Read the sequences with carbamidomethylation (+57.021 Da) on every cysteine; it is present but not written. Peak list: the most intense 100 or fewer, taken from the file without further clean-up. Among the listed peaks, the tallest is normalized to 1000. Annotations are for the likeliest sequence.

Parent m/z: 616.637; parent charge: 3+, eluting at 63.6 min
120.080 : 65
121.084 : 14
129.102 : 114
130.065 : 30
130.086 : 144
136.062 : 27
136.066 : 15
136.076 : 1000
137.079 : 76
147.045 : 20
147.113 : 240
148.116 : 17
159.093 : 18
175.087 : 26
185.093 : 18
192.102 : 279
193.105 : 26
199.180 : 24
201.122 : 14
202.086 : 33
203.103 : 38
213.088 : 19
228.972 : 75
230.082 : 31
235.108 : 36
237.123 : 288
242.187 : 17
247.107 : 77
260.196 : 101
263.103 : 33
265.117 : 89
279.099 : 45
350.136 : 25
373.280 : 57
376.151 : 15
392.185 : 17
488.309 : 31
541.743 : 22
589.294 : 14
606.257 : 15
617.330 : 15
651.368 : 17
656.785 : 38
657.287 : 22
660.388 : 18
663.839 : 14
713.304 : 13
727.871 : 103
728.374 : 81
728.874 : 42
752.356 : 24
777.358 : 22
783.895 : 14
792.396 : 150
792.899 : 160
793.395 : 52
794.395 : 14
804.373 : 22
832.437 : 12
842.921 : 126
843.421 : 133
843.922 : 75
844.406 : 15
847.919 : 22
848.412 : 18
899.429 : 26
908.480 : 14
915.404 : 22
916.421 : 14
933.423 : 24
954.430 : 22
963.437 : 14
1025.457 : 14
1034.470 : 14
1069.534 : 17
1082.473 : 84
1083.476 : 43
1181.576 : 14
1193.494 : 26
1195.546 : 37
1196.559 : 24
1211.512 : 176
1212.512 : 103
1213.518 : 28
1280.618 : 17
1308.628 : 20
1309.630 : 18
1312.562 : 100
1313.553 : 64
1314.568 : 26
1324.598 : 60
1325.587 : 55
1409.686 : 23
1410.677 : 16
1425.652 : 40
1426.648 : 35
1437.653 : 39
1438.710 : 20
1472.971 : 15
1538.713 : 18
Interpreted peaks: 147.113 y(1) +K; 260.196 y(2) +I; 373.280 y(3) +L; 488.309 y(4) +D; 651.368 y(5) +Y; 908.480 y(7) +WA; 663.839 y(10)++ +FRD; 727.871 y(12)++ +GA; 792.396 y(13)++ +E; 842.921 y(14)++ +T; 265.117 b(2) +YT; 129.102 y(1)-H2O; 130.086 y(1)-NH3; 242.187 y(2)-H2O; 247.107 b(2)-H2O; 376.151 b(3)-H2O; 237.123 a(2); 235.108 AY internal; 279.099 YD internal; 350.136 AYD internal; 120.080 imm. F; 136.076 imm. Y; 159.093 imm. W; 121.084 imm. F isotope; 137.079 imm. Y isotope; 148.116 y(1) isotope; 728.374 y(12)++ isotope; 728.874 y(12)++ 2nd isotope; 792.899 y(13)++ isotope; 793.395 y(13)++ 2nd isotope; 843.421 y(14)++ isotope; 843.922 y(14)++ 2nd isotope
Plausible peptides: {"YTEGAFRDWAYDLIK": 0.99}
Mods: none | Molecular formula: C87H122N20O25 | Monoisotopic mass: 1846.8890 Da | Share of listed intensity explained: 60% | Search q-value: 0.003 | Residues the ladder does not order: G4-A5, F6-D8, W9-A10

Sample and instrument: Experimental condition: organism: Metallosphaera javensis and Candidatus Micrarchaeota ARM-1; material: whole cells; treatment: co-culture with symbiont ARM-1. The protein sample was treated with trypsin for digestion. Run on Orbitrap Exploris 480, fragmented with HCD.